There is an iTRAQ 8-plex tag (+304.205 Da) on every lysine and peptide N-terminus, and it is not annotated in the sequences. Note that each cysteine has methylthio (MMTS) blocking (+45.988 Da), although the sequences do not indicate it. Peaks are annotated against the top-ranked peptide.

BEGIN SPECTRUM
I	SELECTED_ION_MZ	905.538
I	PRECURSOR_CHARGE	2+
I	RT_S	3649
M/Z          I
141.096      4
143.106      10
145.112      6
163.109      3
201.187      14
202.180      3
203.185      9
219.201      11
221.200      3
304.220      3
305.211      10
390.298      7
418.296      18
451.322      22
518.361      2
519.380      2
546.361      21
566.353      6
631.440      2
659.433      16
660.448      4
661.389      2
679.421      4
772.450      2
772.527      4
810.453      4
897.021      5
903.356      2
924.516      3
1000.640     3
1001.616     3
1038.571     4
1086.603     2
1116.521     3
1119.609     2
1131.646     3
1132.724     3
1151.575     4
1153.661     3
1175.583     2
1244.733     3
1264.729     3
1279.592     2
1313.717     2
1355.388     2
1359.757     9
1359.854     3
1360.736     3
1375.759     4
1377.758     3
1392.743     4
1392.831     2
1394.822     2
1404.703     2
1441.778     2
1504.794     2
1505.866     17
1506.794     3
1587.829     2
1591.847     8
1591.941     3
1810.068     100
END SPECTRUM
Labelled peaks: 305.211 (whole tag); 390.298 (a(1)+); 418.296 (b(1)+); 451.322 (y(1)+); 518.361 (a(2)+); 546.361 (b(2)+); 566.353 (y(2)+); 631.440 (a(3)+); 659.433 (b(3)+); 679.421 (y(3)+); 772.527 (b(4)+); 897.021 (precursor-NH3++); 924.516 (y(5)+); 1038.571 (y(6)+); 1131.646 (b(7)+); 1244.733 (b(8)+); 1264.729 (y(8)+); 1359.757 (b(9)+); 1375.759 (y(9)-NH3+); 1810.068 (precursor+)
Rank 1: IQLINNMLDK (99%)
Calculated monoisotopic mass: 1809.0644 Da
Bond coverage: 8 of 9
Source protein: Phosphoglycerate kinase 1 (PGK1, P00558)
Residues: 221-230
Residues the ladder does not order: N6-M7

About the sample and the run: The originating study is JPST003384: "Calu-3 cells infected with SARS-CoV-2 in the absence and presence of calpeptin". The sample material stems from Homo sapiens. Recorded for this sample: strain: Calu-3; material: cells. The digesting enzyme was trypsin. Recorded on TripleTOF 5600.